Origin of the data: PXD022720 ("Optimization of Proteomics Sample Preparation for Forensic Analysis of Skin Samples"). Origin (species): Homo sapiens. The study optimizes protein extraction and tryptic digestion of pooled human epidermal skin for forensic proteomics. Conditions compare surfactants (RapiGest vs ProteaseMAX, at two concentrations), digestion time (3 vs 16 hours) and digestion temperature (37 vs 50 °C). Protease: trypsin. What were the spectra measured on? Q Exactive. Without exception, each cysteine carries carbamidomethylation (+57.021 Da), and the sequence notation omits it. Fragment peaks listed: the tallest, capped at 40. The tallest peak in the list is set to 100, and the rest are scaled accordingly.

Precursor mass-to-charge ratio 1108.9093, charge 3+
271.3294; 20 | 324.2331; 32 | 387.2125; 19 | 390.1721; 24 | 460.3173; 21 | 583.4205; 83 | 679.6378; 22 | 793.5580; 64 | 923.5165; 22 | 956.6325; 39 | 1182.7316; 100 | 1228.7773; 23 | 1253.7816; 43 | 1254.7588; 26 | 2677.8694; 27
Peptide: EKYEQFALYGYATTADGYAPEYPLPLIIK, 60%
Measured neutral mass: 3323.706 Da
Matched peaks:
271.3294; 20 "?" | 324.2331; 32 "?" | 387.2125; 19 "?" | 390.1721; 24 "?" | 460.3173; 21 "?" | 583.4205; 83 "y5" | 679.6378; 22 "?" | 793.5580; 64 "y7" | 923.5165; 22 "?" | 956.6325; 39 "y8" | 1182.7316; 100 "y10" | 1228.7773; 23 "?" | 1253.7816; 43 "?" | 1254.7588; 26 "?" | 2677.8694; 27 "?"